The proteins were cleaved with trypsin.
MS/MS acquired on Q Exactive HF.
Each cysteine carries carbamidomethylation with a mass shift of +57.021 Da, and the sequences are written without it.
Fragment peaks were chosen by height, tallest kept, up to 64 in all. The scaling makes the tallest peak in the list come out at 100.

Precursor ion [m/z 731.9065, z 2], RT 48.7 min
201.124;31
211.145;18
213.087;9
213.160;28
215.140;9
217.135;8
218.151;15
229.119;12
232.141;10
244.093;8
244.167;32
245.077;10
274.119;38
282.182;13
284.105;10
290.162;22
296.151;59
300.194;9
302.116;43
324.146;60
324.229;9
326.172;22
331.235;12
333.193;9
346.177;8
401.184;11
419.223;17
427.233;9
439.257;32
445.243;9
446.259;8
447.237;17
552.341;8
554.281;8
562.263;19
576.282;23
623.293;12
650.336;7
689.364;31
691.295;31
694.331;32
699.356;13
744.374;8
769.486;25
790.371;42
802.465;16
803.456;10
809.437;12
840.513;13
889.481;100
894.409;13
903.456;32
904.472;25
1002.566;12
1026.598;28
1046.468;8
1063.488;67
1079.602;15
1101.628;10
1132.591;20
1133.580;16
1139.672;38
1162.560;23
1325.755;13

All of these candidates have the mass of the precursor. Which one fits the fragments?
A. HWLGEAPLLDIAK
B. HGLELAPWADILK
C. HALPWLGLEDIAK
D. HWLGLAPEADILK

HWLGEAPLLDIAK (A). The matched b and y ions number 13 for A, 3 for B, 5 for C and 5 for D.

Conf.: very strong, 99%
What each peak is:
| m/z | ion |
|---|---|
| 324.146 | b2 |
| 296.151 | a2 |
| 1139.672 | y11 |
| 439.257 | internal PLLD |
| 694.331 | b6 |
| 201.124 | y2-17 |
| 1026.598 | y10 |
| 769.486 | y7 |
| 904.472 | b8 |
| 1132.591 | b10 |
| 419.223 | b3-18 |
| 218.151 | y2 |
| 282.182 | internal APL |
| 1325.755 | y12 |
| 840.513 | y8 |
| 331.235 | y3 |
| 623.293 | b5 |
| 324.229 | internal PLL |
| 552.341 | internal PLLDI |
| 446.259 | y4 |
Likely co-fragmented peptide: DWVCLVENESGR [z=2] - y2 232.141, b2 302.116, b3 401.184, y5 562.263, y7 790.371, y8 903.456, y9 1063.488, y10 1162.560